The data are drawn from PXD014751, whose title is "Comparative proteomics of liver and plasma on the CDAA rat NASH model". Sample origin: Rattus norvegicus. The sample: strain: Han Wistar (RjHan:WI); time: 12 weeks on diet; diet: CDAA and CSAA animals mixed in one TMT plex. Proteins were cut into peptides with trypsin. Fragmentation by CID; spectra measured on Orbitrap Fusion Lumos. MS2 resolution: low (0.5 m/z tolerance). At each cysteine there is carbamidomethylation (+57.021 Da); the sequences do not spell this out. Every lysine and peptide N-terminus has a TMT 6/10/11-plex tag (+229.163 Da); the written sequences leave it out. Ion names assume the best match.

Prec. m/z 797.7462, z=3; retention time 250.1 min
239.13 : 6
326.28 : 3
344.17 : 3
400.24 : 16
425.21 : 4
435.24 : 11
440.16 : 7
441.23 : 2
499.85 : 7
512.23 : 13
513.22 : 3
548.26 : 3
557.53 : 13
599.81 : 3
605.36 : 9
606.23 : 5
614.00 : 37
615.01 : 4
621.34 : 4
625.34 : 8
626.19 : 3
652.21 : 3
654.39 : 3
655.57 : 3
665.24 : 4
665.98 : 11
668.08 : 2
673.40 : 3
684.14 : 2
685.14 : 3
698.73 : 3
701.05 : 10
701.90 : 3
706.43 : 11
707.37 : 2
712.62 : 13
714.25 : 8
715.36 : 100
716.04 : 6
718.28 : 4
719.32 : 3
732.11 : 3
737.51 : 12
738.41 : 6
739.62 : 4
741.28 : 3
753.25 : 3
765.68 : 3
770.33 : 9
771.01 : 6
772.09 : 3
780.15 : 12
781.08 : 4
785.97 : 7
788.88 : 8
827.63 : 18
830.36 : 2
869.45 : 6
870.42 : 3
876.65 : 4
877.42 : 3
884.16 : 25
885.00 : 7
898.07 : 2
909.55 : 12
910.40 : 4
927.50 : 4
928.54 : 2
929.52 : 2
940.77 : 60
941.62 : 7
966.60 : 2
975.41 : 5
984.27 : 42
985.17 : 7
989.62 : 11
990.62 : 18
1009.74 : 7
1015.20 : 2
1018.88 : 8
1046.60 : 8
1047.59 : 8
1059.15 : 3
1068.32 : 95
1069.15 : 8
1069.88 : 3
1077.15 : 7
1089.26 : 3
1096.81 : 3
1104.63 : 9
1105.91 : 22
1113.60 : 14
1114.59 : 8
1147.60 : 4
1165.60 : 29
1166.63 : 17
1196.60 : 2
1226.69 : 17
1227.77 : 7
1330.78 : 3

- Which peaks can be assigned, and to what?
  [(239.13, "y2"), (400.24, "b2"), (425.21, "y4"), (435.24, "b7²⁺"), (512.23, "y5"), (513.22, "y5 M+1"), (557.53, "b9²⁺"), (614.00, "b10²⁺"), (625.34, "y6"), (626.19, "y6 M+1"), (770.33, "b6"), (827.63, "b14²⁺"), (869.45, "b7"), (870.42, "b7 M+1"), (884.16, "b15²⁺"), (940.77, "b16²⁺"), (984.27, "b17²⁺"), (1068.32, "b19-H2O²⁺"), (1105.91, "b20²⁺"), (1113.60, "b9"), (1114.59, "b9 M+1"), (1165.60, "y11"), (1166.63, "y11 M+1"), (1226.69, "b10"), (1227.77, "b10 M+1")]

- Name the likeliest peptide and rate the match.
  AVPTGDVEDLPCGLLLSSVGY
Match probability: 99%

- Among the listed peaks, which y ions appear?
  y2, y4, y5, y6 and y11.

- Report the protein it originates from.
  NADPH:adrenodoxin oxidoreductase, mitochondrial (Fdxr, P56522), residues 345 to 365.

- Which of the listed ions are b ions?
  b2, b6, b7, b9, b10, b14, b15, b16, b17 and b20.